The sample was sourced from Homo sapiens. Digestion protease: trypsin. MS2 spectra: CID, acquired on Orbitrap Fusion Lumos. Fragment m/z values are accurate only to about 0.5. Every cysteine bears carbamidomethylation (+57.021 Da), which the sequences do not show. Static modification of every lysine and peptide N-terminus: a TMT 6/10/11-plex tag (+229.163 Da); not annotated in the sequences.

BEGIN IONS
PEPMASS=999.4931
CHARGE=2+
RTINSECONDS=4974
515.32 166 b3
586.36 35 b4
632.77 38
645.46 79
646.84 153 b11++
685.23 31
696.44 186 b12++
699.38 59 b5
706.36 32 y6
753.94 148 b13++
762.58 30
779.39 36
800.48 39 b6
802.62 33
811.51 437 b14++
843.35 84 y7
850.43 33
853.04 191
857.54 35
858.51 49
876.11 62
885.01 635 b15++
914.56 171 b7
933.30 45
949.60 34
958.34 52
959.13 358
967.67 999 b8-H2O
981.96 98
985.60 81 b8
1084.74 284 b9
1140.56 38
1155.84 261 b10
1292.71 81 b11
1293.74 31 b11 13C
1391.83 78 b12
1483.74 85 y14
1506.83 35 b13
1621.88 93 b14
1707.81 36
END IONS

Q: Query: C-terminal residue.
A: N = asparagine.

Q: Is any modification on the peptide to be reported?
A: Yes, it bears oxidation on M15.

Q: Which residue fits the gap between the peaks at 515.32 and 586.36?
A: The peaks are 71.04 apart, matching alanine (A) with residue mass 71.04.

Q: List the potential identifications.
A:
1. VADALTNAVAHVDDM[Oxidation]PN, probability 99%